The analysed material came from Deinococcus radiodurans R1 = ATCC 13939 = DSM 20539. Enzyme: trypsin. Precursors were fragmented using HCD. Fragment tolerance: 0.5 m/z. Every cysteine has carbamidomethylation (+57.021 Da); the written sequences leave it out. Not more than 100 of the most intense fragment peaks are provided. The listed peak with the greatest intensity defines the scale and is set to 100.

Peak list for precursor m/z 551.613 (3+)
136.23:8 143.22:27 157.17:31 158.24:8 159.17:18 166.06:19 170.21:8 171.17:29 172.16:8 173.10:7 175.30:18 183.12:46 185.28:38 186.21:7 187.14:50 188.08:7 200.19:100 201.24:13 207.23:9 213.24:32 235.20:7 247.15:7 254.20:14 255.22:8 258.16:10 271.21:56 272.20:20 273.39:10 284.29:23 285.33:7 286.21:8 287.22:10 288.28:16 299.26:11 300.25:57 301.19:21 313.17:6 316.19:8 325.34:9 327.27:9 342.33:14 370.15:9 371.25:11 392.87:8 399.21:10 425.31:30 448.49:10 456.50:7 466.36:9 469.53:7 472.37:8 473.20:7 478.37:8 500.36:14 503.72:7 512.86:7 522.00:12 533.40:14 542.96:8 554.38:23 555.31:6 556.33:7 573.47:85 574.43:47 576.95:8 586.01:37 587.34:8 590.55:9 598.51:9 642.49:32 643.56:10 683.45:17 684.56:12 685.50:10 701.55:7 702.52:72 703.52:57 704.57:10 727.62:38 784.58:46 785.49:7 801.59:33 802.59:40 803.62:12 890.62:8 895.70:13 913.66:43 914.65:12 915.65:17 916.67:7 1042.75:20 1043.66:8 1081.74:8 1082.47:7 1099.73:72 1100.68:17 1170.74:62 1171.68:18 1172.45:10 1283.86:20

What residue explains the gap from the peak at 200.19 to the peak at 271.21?
The residue matching the gap of 71.02 is alanine (A), residue mass 71.04.

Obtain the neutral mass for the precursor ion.
1651.817 Da, the result of (m/z minus 1.00728) times 3.

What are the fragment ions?
157.17 is y1-18 | 175.30 is y1 | 200.19 is b2 | 213.24 is y3^2+ | 254.20 is b3-17 | 271.21 is b3 | 288.28 is y2 | 370.15 is b4 | 392.87 is y6^2+ | 425.31 is y3 | 466.36 is b5-17 | 512.86 is y8-18^2+ | 522.00 is y8^2+ | 554.38 is y4 or b6 | 586.01 is y10^2+ | 642.49 is y11^2+ | 683.45 is y5 or b13^2+ | 727.62 is y13^2+ | 784.58 is y6 | 785.49 is y6 isotope | 913.66 is y7 | 914.65 is y7 isotope | 1042.75 is y8 | 1043.66 is y8 isotope | 1099.73 is b11 or y9 | 1170.74 is y10 | 1171.68 is y10 isotope | 1283.86 is y11

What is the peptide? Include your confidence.
AQAVLAGEETEEHLR (99%)

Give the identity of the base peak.
The ion at m/z 200.19 is b2, corresponding to the first 2 residues (AQ), charge 1+.